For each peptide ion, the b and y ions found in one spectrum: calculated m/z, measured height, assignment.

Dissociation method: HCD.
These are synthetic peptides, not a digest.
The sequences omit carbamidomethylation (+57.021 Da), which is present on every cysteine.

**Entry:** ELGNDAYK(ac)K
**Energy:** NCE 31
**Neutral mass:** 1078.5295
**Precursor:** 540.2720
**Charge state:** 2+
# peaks
(147.1128; 41) = y1 / (243.1339; 13) = b2 / (317.2183; 75) = y2 / (475.7507; 3) = y8^2 /
(480.2816; 64) = y3 / (551.3188; 45) = y4 / (666.3457; 43) = y5 / (780.3887; 15) = y6 /
(837.4101; 100) = y7 / (950.4942; 4) = y8

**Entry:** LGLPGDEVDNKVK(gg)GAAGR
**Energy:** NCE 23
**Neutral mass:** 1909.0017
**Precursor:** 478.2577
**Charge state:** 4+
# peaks
(171.1128; 4) = b2 / (284.1969; 8) = b3 / (303.1775; 2) = y3 / (337.1906; 6) = y6^2 /
(338.8650; 2) = y9^3 / (374.2146; 2) = y4 / (377.2073; 2) = y10^3 / (381.2496; 2) = b4 /
(386.7249; 1) = y7^2 / (410.2301; 5) = y11^3 / (431.2361; 9) = y5 / (438.2711; 2) = b5 /
(450.7723; 3) = y8^2 / (507.7938; 17) = y9^2 / (542.9446; 100) = y15^3 / (553.2980; 6) = b6 /
(565.3073; 73) = y10^2 / (580.6393; 10) = y16^3 / (599.6465; 5) = y17^3 / (614.8415; 16) = y11^2 /
(619.3248; 1) = b12^2 / (673.3740; 2) = y6 / (679.3628; 3) = y12^2 / (682.3406; 24) = b7 /
(736.8762; 2) = y13^2 / (765.3870; 2) = y14^2 / (772.4424; 1) = y7 / (813.9133; 3) = y15^2

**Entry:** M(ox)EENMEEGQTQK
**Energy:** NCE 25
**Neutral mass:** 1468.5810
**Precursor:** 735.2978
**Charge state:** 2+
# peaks
(147.1128; 19) = y1 / (277.0853; 62) = b2 / (376.2191; 46) = y3 / (406.1279; 58) = b3 /
(520.1708; 41) = b4 / (561.2991; 54) = y5 / (651.2113; 37) = b5 / (690.3417; 32) = y6 /
(819.3843; 63) = y7 / (909.2964; 16) = b7 / (950.4247; 55) = y8 / (1064.4677; 100) = y9 /
(1193.5103; 57) = y10 / (1322.5529; 17) = y11

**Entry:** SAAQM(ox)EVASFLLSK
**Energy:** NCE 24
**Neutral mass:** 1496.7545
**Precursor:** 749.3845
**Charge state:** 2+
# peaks
(147.1128; 12) = y1 / (159.0764; 28) = b2 / (230.1135; 27) = b3 / (234.1448; 60) = y2 /
(347.2289; 43) = y3 / (358.1721; 32) = b4 / (460.3130; 25) = y4 / (505.2075; 23) = b5 /
(570.8021; 18) = y10^2 / (607.3813; 20) = y5 / (634.2501; 18) = b6 / (634.8314; 72) = y11^2 /
(670.3500; 88) = y12^2 / (694.4134; 53) = y6 / (705.8685; 7) = y13^2 / (733.3185; 23) = b7 /
(765.4505; 100) = y7 / (804.3557; 13) = b8 / (864.5189; 53) = y8 / (891.3876; 5) = b9 /
(993.5615; 63) = y9 / (1038.4561; 5) = b10 / (1140.5969; 82) = y10 / (1151.5402; 8) = b11 /
(1264.6241; 8) = b12 / (1268.6555; 10) = y11 / (1339.6926; 7) = y12

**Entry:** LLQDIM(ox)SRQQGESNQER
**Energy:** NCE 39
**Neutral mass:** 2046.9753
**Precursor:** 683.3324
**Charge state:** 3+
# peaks
(175.1190; 100) = y1 / (227.1754; 39) = b2 / (304.1616; 14) = y2 / (355.2340; 5) = b3 /
(432.2201; 11) = y3 / (470.2609; 7) = b4 / (538.2418; 4) = y9^2 / (546.2631; 16) = y4 /
(616.2924; 46) = y10^2 / (633.2951; 82) = y5 / (659.8083; 68) = y11^2 / (733.3260; 20) = y12^2 /
(762.3376; 14) = y6 / (789.8681; 29) = y13^2 / (819.3591; 73) = y7 / (847.3815; 25) = y14^2 /
(911.4108; 18) = y15^2 / (947.4177; 27) = y8 / (967.9529; 4) = y16^2 / (1075.4763; 30) = y9

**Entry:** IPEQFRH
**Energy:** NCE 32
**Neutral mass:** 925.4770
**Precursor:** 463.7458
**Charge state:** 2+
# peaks
(156.0768; 12) = y1 / (211.1441; 3) = b2 / (294.1561; 1) = y4^2 / (312.1779; 2) = y2 /
(358.6774; 3) = y5^2 / (407.2037; 100) = y6^2 / (459.2463; 10) = y3 / (587.3049; 34) = y4 /
(716.3475; 42) = y5 / (771.4148; 1) = b6 / (813.4002; 36) = y6

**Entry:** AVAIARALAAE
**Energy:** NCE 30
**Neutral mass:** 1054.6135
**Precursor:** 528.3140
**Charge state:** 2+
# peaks
(148.0604; 50) = y1 / (171.1128; 60) = b2 / (219.0975; 40) = y2 / (242.1499; 38) = b3 /
(290.1347; 9) = y3 / (355.2340; 3) = b4 / (383.7503; 2) = b8^2 / (419.2689; 4) = b9^2 /
(582.3722; 5) = b6 / (630.3569; 11) = y6 / (653.4093; 7) = b7 / (701.3940; 48) = y7 /
(766.4934; 27) = b8 / (814.4781; 31) = y8 / (837.5305; 37) = b9 / (885.5153; 100) = y9 /
(908.5676; 19) = b10

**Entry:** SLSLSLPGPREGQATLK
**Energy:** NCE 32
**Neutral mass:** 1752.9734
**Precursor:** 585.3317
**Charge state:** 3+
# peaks
(147.1128; 10) = y1 / (201.1234; 36) = b2 / (260.1969; 7) = y2 / (288.1554; 19) = b3 /
(361.2445; 3) = y3 / (528.7935; 2) = y10^2 / (569.3168; 3) = b11^2 / (577.3198; 47) = y11^2 /
(633.8619; 12) = y12^2 / (677.3779; 46) = y13^2 / (733.9199; 18) = y14^2 / (777.4359; 100) = y15^2 /
(1056.5796; 2) = y10 / (1153.6324; 16) = y11

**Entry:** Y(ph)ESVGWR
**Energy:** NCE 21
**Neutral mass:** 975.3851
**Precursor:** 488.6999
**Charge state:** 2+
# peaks
(175.1190; 12) = y1 / (361.1983; 7) = y2 / (373.0795; 66) = b2 / (418.2197; 70) = y3 /
(460.1116; 14) = b3 / (517.2881; 22) = y4 / (559.1800; 3) = b4 / (604.3202; 100) = y5 /
(616.2014; 2) = b5 / (733.3628; 5) = y6 / (802.2808; 3) = b6

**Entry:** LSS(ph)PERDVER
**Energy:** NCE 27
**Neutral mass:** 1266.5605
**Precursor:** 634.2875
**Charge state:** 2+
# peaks
(175.1190; 18) = y1 / (304.1616; 2) = y2 / (337.6826; 5) = y5^2 / (403.2299; 21) = y3 /
(450.7303; 100) = y7^2 / (518.2569; 6) = y4 / (534.2295; 20) = y8^2 / (577.7455; 10) = y9^2 /
(674.3580; 3) = y5 / (750.3182; 3) = b6 / (865.3452; 8) = b7 / (900.4534; 1) = y7 /
(964.4136; 1) = b8 / (1093.4562; 5) = b9

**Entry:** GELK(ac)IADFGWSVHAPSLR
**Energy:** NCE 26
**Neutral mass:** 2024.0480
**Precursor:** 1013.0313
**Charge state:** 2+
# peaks
(175.1190; 5) = y1 / (470.2609; 53) = b4 / (472.2878; 100) = y4 / (543.3250; 47) = y5 /
(583.3450; 28) = b5 / (654.3821; 8) = b6 / (680.3839; 40) = y6 / (721.8624; 8) = y13^2 /
(769.4091; 11) = b7 / (778.4044; 20) = y14^2 / (863.4572; 24) = y15^2 / (866.4843; 34) = y8 /
(919.9992; 29) = y16^2 / (1052.5636; 23) = y9 / (1109.5851; 43) = y10 / (1256.6534; 45) = y11 /
(1371.6804; 36) = y12 / (1442.7175; 79) = y13 / (1482.7375; 20) = b13 / (1553.7747; 44) = b14 /
(1555.8016; 23) = y14